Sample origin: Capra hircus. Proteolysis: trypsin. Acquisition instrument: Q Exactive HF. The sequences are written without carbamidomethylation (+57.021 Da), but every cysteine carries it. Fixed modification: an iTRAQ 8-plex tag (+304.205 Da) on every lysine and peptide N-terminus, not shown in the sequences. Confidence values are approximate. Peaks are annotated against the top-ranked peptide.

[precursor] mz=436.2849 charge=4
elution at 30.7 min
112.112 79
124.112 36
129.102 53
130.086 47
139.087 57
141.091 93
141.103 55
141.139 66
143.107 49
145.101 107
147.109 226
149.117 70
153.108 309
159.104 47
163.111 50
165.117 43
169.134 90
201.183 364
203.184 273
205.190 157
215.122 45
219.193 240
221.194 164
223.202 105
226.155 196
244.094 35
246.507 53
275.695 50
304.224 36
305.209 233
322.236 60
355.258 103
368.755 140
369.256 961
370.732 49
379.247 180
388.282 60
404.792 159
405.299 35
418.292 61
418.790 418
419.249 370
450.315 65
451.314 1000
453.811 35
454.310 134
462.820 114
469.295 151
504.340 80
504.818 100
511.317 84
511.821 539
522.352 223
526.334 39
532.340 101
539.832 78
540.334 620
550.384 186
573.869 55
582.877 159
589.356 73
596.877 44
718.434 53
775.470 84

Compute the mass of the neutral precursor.
By the relation M = (m/z − 1.00728) × 4, M is 1741.110 Da.

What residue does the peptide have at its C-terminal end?
Lysine (K).

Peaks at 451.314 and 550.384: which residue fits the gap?
The gap is 99.070, which matches valine (V), residue mass 99.068.

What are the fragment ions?
451.314 y1, 550.384 y2, 275.695 y2(2+), 369.256 b1(2+), 418.790 b2(2+), 454.310 b3(2+), 511.821 b4(2+), 540.334 b5(2+), 596.877 b6(2+), 305.209 cleaved tag

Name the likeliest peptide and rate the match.
  KVADGLVK - 99%